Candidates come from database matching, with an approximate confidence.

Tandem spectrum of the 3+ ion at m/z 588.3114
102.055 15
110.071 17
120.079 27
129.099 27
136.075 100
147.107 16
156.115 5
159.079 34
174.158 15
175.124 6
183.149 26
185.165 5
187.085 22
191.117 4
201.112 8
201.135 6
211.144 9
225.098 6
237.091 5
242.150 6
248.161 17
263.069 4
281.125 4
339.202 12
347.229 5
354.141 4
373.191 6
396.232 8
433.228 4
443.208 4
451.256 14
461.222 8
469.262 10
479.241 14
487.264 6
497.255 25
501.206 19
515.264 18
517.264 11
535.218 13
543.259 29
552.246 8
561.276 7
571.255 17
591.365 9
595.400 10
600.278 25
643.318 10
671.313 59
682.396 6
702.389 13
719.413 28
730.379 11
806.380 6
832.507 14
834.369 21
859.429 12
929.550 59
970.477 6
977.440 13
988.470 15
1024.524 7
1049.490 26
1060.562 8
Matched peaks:
- y2 +TK, 248.16
- y3 +V, 347.23
- y6 +QLM, 719.41
- y8 +PI, 929.55
- b2 +HS, 225.10
- b3 +E, 354.14
- b4 +F, 501.21
- b5 +V, 600.28
- b6 +A, 671.31
- y6-NH3, 702.39
- a6, 643.32
- int(PI-CO), 183.15
- int(PI), 211.14
- int(IQ), 242.15
- int(PIQ), 339.20
- int(QLM), 373.19
- int(PIQLMV), 682.40
- immonium E, 102.06
- immonium H, 110.07
- immonium F, 120.08
- immonium Y, 136.08
Call: HSEFVAYPIQLMVTK
Chance of being right: 99%
Chemical formula: C82H127N19O22S
Calculated monoisotopic mass: 1761.9124 Da
Precursor error: -0.0 ppm
Explained intensity: 48%
Bonds covered: 9 of 14
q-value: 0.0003

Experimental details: Digestion: trypsin.